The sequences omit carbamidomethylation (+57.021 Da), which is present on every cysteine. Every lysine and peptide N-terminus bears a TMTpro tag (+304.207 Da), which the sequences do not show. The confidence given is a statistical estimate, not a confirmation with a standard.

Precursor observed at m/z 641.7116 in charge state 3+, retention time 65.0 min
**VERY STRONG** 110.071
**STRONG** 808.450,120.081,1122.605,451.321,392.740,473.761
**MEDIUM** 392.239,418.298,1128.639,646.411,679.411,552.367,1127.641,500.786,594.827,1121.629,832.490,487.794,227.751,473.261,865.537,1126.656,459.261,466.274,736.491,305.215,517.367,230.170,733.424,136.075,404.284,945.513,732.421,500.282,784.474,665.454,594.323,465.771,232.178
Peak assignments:
451.321  y1
552.367  y2
665.454  y3
736.491  y4
865.537  y5
418.298  b1
679.411  b3
808.450  b4
945.513  b5
473.261  b5++
594.323  b7++
110.071  immonium H
120.081  immonium F
305.215  intact tag
Sequence: LFNEHIEALTK
Probability: 99%
Modifications: only the fixed ones
Precursor mass error: +0.4 ppm
Explained intensity: 49%
Bonds covered: 9 of 10
From protein: Transcription elongation regulator 1 (TCERG1, O14776)
Protein positions: 945-955
Species: Homo sapiens
Neutral mass: 1922.113 Da
Order not fixed by the main ion series: F2-N3

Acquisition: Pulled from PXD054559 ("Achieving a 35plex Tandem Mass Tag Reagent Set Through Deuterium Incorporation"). The origin of the sample is Homo sapiens. Sample details: material: cells. Peptides were generated by digestion with trypsin. Fragmented by HCD.